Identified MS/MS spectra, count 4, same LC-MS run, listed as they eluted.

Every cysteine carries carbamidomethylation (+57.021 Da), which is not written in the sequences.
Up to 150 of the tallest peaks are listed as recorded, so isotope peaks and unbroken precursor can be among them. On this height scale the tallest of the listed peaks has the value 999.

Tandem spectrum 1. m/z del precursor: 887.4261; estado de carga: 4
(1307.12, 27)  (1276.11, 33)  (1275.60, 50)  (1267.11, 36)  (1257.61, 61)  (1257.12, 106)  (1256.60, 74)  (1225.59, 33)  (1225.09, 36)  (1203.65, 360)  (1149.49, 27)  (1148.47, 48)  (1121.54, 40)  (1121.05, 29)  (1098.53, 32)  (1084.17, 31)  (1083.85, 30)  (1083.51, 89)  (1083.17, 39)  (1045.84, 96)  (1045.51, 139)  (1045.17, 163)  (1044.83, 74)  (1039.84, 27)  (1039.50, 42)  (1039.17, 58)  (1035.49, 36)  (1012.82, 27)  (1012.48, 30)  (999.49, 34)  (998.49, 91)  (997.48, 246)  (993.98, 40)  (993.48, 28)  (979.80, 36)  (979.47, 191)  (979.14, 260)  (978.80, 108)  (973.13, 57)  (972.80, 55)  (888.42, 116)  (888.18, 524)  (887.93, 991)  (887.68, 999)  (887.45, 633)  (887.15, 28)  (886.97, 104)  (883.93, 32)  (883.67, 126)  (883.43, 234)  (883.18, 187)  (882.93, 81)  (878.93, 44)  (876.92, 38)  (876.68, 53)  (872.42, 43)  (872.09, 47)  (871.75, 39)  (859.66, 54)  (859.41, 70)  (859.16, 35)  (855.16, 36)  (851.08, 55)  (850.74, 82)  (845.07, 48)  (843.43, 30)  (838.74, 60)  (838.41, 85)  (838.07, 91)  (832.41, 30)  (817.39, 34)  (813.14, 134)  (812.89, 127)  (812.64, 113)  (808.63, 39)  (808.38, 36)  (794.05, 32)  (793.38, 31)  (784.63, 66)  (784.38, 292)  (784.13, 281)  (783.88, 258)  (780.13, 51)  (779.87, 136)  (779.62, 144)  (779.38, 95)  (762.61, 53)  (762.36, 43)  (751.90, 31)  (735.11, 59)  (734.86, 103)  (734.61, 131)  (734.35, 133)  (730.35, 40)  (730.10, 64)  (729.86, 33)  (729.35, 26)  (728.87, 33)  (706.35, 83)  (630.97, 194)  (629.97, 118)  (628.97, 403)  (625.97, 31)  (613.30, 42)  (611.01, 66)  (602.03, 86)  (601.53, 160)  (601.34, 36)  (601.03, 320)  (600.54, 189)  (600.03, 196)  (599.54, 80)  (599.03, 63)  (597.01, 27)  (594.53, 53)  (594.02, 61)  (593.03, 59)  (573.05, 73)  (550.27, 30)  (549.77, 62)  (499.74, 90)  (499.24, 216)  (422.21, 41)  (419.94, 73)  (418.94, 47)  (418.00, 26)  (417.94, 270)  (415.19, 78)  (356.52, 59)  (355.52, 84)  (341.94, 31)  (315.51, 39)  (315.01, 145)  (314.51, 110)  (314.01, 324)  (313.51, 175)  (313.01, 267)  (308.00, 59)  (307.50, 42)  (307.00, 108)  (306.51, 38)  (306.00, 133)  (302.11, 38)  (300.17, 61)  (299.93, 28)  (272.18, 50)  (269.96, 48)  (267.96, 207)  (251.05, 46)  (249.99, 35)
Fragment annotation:
| m/z | ion |
|---|---|
| 706.35 | y8 |
| 422.21 | y9^2+ +H |
| 997.48 | y11 +PG |
| 499.24 | y11^2+ |
| 1098.53 | y12 +T |
| 549.77 | y12^2+ |
| 1256.60 | y28^2+ |
| 838.07 | y28^3+ |
| 1307.12 | y29^2+ +T |
| 871.75 | y29^3+ |
| 978.80 | y32^3+ +PSH |
| 1012.48 | y33^3+ +T |
| 1044.83 | y34^3+ +P |
| 1083.17 | y35^3+ +D |
| 812.64 | y35^4+ |
| 859.16 | y36^4+ +W |
| 300.17 | b2 +IW |
| 415.19 | b3 +D |
| 613.30 | b5 +PT |
| 1035.49 | b9 |
| 993.48 | b20^2+ |
| 1121.05 | b23^2+ +TPG |
| 793.38 | b24^3+ +H |
| 1225.09 | b25^2+ +A |
| 1275.60 | b26^2+ +T |
| 850.74 | b26^3+ |
| 779.38 | b7-18 |
| 1083.51 | b22-18^2+ |
| 1267.11 | b26-17^2+ |
| 272.18 | a2 |
| 882.93 | prec-18^4+ |
| 883.18 | prec-17^4+ |
| 499.74 | y11^2+ isotope |
| 550.27 | y12^2+ isotope |
| 812.89 | y35^4+ isotope |
| 813.14 | y35^4+ 2nd isotope |
| 838.41 | y28^3+ isotope |
| 838.74 | y28^3+ 2nd isotope |
| 851.08 | b26^3+ isotope |
| 859.41 | y36^4+ isotope |
| 859.66 | y36^4+ 2nd isotope |
| 872.09 | y29^3+ isotope |
| 872.42 | y29^3+ 2nd isotope |
| 883.43 | prec-17^4+ isotope |
| 883.67 | prec-17^4+ 2nd isotope |
| 883.93 | prec-17^4+ 3rd isotope |
| 979.14 | y32^3+ isotope |
| 979.47 | y32^3+ 2nd isotope |
| 979.80 | y32^3+ 3rd isotope |
| 993.98 | b20^2+ isotope |
| 998.49 | y11 isotope |
| 999.49 | y11 2nd isotope |
| 1045.17 | y34^3+ isotope |
| 1045.51 | y34^3+ 2nd isotope |
| 1045.84 | y34^3+ 3rd isotope |
| 1121.54 | b23^2+ isotope |
| 1225.59 | b25^2+ isotope |
| 1257.12 | y28^2+ isotope |
| 1276.11 | b26^2+ isotope |
Peptide call: IWDPTPSHTPAGAATPGRGDTPGHATPGHGGATSSAR (0.90)

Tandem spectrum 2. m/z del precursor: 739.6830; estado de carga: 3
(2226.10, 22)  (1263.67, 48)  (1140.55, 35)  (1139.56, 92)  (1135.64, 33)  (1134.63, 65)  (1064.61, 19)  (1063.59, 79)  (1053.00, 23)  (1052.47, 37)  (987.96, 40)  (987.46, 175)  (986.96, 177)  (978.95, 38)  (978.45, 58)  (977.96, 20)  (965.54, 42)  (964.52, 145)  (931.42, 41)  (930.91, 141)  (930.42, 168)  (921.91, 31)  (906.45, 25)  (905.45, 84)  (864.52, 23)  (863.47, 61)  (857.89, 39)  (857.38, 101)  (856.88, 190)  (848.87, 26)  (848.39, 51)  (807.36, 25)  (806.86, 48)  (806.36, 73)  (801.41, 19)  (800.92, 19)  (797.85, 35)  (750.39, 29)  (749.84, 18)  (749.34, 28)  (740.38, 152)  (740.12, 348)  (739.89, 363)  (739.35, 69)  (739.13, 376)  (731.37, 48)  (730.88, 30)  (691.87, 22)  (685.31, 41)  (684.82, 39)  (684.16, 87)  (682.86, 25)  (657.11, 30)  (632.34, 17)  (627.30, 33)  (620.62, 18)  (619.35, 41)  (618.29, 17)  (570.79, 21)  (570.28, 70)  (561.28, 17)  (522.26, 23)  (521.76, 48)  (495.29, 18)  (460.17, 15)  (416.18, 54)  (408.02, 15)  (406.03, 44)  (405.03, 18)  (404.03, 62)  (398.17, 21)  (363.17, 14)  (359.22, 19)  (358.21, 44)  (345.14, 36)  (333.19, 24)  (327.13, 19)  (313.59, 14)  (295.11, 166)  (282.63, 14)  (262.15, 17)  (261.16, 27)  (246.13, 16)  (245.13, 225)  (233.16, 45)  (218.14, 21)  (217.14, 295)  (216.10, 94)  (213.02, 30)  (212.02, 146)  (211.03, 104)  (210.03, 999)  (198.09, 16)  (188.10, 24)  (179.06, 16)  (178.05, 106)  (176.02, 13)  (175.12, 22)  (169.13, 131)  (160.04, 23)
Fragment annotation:
| m/z | ion |
|---|---|
| 175.12 | y1 +R |
| 262.15 | y2 +S |
| 333.19 | y3 +A |
| 619.35 | y6 +SAK |
| 905.45 | y9 +GND |
| 521.76 | y10^2+ +H |
| 1139.56 | y11 +P |
| 570.28 | y11^2+ |
| 627.30 | y12^2+ +N |
| 684.82 | y13^2+ +D |
| 749.34 | y14^2+ +E |
| 806.36 | y15^2+ +N |
| 856.88 | y16^2+ +T |
| 930.42 | y17^2+ +F |
| 986.96 | y18^2+ +L |
| 1052.47 | y19^2+ +M |
| 245.13 | b2 +IM |
| 358.21 | b3 +L |
| 685.31 | b12^2+ |
| 978.45 | b18^2+ |
| 561.28 | y11-18^2+ |
| 618.29 | y12-18^2+ |
| 797.85 | y15-17^2+ |
| 921.91 | y17-17^2+ |
| 977.96 | y18-18^2+ |
| 217.14 | a2 |
| 327.13 | int DNP |
| 345.14 | int TNE |
| 363.17 | int FTN |
| 460.17 | int TNED |
| 218.14 | a2 isotope |
| 246.13 | b2 isotope |
| 359.22 | b3 isotope |
| 522.26 | y10^2+ isotope |
| 570.79 | y11^2+ isotope |
| 749.84 | y14^2+ isotope |
| 806.86 | y15^2+ isotope |
| 807.36 | y15^2+ 2nd isotope |
| 857.38 | y16^2+ isotope |
| 906.45 | y9 isotope |
| 930.91 | y17^2+ isotope |
| 931.42 | y17^2+ 2nd isotope |
| 978.95 | b18^2+ isotope |
| 987.46 | y18^2+ isotope |
| 987.96 | y18^2+ 2nd isotope |
Peptide call: IMLFTNEDNPHGNDSAKASR (0.99)

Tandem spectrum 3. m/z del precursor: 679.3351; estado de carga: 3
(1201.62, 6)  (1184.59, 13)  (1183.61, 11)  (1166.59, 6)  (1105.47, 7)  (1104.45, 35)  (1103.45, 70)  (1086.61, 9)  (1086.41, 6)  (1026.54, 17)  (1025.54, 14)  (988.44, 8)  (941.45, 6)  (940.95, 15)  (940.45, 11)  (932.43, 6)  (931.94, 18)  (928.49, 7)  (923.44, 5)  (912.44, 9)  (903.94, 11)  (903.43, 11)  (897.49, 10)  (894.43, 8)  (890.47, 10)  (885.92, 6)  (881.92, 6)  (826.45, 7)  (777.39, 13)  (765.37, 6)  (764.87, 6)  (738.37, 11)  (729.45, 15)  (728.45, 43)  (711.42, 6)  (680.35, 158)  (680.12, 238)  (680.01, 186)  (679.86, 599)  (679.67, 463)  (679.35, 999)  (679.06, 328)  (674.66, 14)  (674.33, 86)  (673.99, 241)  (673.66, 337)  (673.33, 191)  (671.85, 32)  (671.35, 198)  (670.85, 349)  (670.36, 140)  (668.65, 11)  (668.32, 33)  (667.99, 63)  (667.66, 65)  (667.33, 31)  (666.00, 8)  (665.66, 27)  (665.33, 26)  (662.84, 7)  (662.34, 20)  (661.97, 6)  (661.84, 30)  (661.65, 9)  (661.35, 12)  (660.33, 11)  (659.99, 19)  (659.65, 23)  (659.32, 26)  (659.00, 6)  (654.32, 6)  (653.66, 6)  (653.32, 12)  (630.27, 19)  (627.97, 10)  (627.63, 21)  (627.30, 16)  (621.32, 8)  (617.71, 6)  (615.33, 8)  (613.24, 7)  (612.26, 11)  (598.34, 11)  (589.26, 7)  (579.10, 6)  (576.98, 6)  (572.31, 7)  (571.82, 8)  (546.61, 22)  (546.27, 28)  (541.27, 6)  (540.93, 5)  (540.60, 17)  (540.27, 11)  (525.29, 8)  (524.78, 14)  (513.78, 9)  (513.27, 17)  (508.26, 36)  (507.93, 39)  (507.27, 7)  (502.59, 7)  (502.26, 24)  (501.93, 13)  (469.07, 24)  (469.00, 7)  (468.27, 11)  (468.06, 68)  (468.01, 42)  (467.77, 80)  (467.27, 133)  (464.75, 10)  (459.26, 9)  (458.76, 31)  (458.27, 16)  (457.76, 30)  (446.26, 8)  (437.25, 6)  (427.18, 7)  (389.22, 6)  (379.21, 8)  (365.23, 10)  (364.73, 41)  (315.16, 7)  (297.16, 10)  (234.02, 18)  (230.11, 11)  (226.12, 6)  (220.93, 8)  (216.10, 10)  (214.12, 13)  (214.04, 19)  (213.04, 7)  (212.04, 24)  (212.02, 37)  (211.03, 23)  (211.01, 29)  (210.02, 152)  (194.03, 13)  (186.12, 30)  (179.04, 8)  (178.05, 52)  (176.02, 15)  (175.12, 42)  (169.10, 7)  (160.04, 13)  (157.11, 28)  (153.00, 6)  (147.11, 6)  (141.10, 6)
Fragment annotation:
| m/z | ion |
|---|---|
| 175.12 | y1 +R |
| 379.21 | y3 +FG |
| 467.27 | y7^2+ |
| 524.78 | y8^2+ +D |
| 214.12 | b2 +NV |
| 1103.45 | b10 |
| 764.87 | b13^2+ +LRR |
| 157.11 | y1-18 |
| 458.76 | y7-17^2+ |
| 903.43 | y15-17^2+ |
| 186.12 | a2 |
| 673.33 | prec-18^3+ |
| 673.66 | prec-17^3+ |
| 459.26 | y7-17^2+ isotope |
| 467.77 | y7^2+ isotope |
| 468.27 | y7^2+ 2nd isotope |
| 525.29 | y8^2+ isotope |
| 673.99 | prec-17^3+ isotope |
| 674.33 | prec-17^3+ 2nd isotope |
| 674.66 | prec-17^3+ 3rd isotope |
| 765.37 | b13^2+ isotope |
| 903.94 | y15-17^2+ isotope |
| 1104.45 | b10 isotope |
| 1105.47 | b10 2nd isotope |
Peptide call: NVADDTRSEDLRREFGR (0.90)

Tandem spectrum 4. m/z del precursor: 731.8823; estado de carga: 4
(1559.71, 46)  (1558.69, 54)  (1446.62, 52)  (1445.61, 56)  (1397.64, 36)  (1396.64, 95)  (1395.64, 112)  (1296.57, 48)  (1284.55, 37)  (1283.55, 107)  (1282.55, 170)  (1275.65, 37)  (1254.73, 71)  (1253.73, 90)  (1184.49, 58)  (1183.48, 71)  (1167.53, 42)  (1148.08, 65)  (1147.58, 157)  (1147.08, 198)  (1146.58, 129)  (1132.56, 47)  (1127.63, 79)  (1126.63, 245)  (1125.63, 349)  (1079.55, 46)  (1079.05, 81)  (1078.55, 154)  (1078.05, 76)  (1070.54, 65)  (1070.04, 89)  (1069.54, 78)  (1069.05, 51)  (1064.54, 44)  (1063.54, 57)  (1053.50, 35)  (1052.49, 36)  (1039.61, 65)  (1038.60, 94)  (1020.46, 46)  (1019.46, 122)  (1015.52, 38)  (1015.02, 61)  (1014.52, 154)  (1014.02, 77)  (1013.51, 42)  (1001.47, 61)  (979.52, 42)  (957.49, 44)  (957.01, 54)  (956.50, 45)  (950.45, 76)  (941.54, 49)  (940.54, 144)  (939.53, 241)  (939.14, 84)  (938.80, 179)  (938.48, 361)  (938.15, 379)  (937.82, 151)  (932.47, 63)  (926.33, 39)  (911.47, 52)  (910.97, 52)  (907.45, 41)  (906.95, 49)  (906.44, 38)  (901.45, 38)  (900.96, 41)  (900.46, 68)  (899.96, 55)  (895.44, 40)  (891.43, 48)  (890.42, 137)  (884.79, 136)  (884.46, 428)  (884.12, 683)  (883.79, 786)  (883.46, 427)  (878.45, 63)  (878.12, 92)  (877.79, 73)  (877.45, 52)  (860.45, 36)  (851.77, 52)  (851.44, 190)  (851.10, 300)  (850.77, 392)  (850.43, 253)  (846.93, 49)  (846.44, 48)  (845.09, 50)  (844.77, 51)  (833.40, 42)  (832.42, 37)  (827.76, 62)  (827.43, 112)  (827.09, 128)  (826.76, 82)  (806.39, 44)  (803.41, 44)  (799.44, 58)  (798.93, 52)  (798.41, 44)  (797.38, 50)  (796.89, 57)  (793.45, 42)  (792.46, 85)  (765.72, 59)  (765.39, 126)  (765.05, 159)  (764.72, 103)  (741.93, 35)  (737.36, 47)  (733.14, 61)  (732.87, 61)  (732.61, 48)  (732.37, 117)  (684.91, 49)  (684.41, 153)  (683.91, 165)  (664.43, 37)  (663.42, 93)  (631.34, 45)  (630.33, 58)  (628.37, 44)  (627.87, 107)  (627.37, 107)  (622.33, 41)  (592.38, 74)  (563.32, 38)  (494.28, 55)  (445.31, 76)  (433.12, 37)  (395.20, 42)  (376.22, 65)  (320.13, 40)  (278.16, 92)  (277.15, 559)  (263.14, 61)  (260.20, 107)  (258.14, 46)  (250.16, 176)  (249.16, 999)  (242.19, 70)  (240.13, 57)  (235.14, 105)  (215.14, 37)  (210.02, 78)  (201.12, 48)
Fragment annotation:
| m/z | ion |
|---|---|
| 260.20 | y2 +IK |
| 445.31 | y4 +GK |
| 592.38 | y5 +F |
| 663.42 | y6 +A |
| 792.46 | y7 +E |
| 939.53 | y8 +F |
| 1038.60 | y9 +V |
| 1125.63 | y10 +S |
| 563.32 | y10^2+ |
| 1253.73 | y11 +K |
| 627.37 | y11^2+ |
| 683.91 | y12^2+ +I |
| 798.93 | y14^2+ +DD |
| 899.96 | y16^2+ +SD |
| 956.50 | y17^2+ +L |
| 1014.02 | y18^2+ +D |
| 1078.05 | y19^2+ +Q |
| 1146.58 | y20^2+ +H |
| 764.72 | y20^3+ |
| 826.76 | y22^3+ +SV |
| 850.43 | y23^3+ +A |
| 883.46 | y24^3+ +V |
| 937.82 | y25^3+ +Y |
| 277.15 | b2 +IY |
| 376.22 | b3 +V |
| 1013.51 | b9 |
| 1558.69 | b14 |
| 242.19 | y2-18 |
| 1069.05 | y19-18^2+ |
| 1069.54 | y19-17^2+ |
| 249.16 | a2 |
| 201.12 | int LS |
| 235.14 | int YV-28 |
| 240.13 | int VAS-18 |
| 258.14 | int VAS |
| 263.14 | int YV |
| 395.20 | int ASVH |
| 433.12 | int SDDD |
| 250.16 | a2 isotope |
| 278.16 | b2 isotope |
| 627.87 | y11^2+ isotope |
| 628.37 | y11^2+ 2nd isotope |
| 664.43 | y6 isotope |
| 684.41 | y12^2+ isotope |
| 684.91 | y12^2+ 2nd isotope |
| 765.05 | y20^3+ isotope |
| 765.39 | y20^3+ 2nd isotope |
| 765.72 | y20^3+ 3rd isotope |
| 799.44 | y14^2+ isotope |
| 827.09 | y22^3+ isotope |
| 850.77 | y23^3+ isotope |
| 851.10 | y23^3+ 2nd isotope |
| 851.44 | y23^3+ 3rd isotope |
| 883.79 | y24^3+ isotope |
| 884.12 | y24^3+ 2nd isotope |
| 884.46 | y24^3+ 3rd isotope |
| 938.15 | y25^3+ isotope |
| 938.48 | y25^3+ 2nd isotope |
| 938.80 | y25^3+ 3rd isotope |
| 940.54 | y8 isotope |
| 941.54 | y8 2nd isotope |
| 957.01 | y17^2+ isotope |
| 1014.52 | y18^2+ isotope |
| 1015.02 | y18^2+ 2nd isotope |
| 1015.52 | y18^2+ 3rd isotope |
| 1070.04 | y19-17^2+ isotope |
| 1070.54 | y19-17^2+ 2nd isotope |
| 1078.55 | y19^2+ isotope |
| 1079.05 | y19^2+ 2nd isotope |
| 1079.55 | y19^2+ 3rd isotope |
| 1126.63 | y10 isotope |
| 1127.63 | y10 2nd isotope |
| 1147.08 | y20^2+ isotope |
| 1147.58 | y20^2+ 2nd isotope |
| 1148.08 | y20^2+ 3rd isotope |
| 1254.73 | y11 isotope |
Peptide call: IYVASVHQDLSDDDIKSVFEAFGKIK (0.99)

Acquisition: Species in the dataset: Homo sapiens and Mus musculus. Protein cleavage by trypsin. MS/MS acquired on Q Exactive.